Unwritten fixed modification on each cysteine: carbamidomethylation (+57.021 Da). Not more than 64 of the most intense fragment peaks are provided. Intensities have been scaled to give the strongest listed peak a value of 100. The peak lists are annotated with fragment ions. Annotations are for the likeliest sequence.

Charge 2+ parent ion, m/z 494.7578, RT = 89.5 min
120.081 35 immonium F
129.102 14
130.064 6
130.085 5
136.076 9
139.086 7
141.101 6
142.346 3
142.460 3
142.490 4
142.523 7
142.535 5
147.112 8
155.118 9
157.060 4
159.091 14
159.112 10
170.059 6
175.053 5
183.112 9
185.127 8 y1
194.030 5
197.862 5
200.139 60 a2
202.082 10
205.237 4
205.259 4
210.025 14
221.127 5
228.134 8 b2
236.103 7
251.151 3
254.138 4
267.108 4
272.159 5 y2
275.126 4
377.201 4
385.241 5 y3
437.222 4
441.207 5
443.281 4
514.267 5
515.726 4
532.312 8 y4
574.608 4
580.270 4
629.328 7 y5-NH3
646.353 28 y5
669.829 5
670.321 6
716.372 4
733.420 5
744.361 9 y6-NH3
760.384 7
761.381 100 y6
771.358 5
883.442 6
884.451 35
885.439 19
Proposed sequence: NIDNFLSR[+10.0083]
Match confidence: very strong
Modified residues: a heavy SILAC label on R8; Formula: C36[13C]6H67N9[15N]4O14; Bond coverage: 6 of 7; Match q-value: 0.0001; Organism: Homo sapiens

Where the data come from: Species sampled: Homo sapiens. The study captures proteins bound to CGG repeat RNA inside cells to find regulators of repeat-associated non-AUG (RAN) translation in FXTAS. HEK293T cells were SILAC-labelled, with light cells expressing a PP7-tagged AUG-nLuc control RNA, medium cells a CGG100 repeat RNA and heavy cells a GGGGCC70 repeat RNA. Tagged RNAs were pulled down via FLAG-tagged PP7 coat protein under basal conditions or after thapsigargin-induced stress, in two independent experiments. Triplex SILAC HEK293T, PP7-tagged RNA baits captured with PCP-3xFLAG on M2 FLAG beads; on-bead DTT reduction and trypsin digestion; 50 cm PepMap C18 nano-LC, 180 min gradient; Orbitrap Fusion. Sample details: strain: HEK293T; material: cells; extract: FLAG pull-down of PP7-tagged RNA. The enzyme used for digestion was trypsin. The spectra come from Orbitrap Fusion, and fragmentation was by HCD.